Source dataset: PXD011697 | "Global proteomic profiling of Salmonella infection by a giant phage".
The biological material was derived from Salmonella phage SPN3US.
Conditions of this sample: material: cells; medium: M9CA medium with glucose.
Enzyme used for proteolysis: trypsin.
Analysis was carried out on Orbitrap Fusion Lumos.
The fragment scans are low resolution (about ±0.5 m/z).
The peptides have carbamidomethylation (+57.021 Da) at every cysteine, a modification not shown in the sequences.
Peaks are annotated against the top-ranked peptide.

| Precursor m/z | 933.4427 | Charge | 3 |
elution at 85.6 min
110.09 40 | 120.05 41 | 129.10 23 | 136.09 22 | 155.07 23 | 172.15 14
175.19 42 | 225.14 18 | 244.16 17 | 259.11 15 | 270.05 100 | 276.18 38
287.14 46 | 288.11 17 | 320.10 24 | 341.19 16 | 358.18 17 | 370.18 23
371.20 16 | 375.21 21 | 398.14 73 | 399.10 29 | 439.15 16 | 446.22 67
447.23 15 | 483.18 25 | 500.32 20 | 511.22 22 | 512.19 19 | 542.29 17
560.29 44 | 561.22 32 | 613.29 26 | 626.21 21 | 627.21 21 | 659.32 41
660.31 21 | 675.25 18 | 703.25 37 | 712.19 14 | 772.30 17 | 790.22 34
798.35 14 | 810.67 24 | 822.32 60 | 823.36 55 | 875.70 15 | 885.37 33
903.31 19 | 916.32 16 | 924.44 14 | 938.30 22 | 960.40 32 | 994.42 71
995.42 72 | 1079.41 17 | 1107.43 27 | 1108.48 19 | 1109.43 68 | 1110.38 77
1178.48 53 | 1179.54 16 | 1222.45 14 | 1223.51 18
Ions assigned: 175.19 = y1 +R | 276.18 = y2 +T | 375.21 = y3 +V | 446.22 = y4 +A | 561.22 = y5 +N(deam) | 660.31 = y6 +V | 823.36 = y7 +Y | 938.30 = y8 +D | 995.42 = y9 +G | 1110.38 = y10 +D | 1223.51 = y11 +L | 810.67 = y15^2+ | 320.10 = b3 +FDG | 703.25 = b6 +FVH | 790.22 = b7 +S | 903.31 = b8 +I | 960.40 = b9 +G | 1107.43 = b10 +F | 1178.48 = b11 +A | 259.11 = y2-NH3 | 358.18 = y3-NH3 | 772.30 = b7-H2O | 885.37 = b8-H2O | 439.15 = a4 | 675.25 = a6 | 110.09 = imm. H | 120.05 = imm. F | 136.09 = imm. Y | 447.23 = y4 M+1 | 1108.48 = b10 M+1 | 1179.54 = b11 M+1
Candidates, best first:
- FDGFVHSIGFAPGDQLDGDYVN(deam)AVTR (confidence 45%)
- FDGFVHSIGFAPGDQ(deam)LDGDYVNAVTR (confidence 45%)
Neutral mass: 2797.306 Da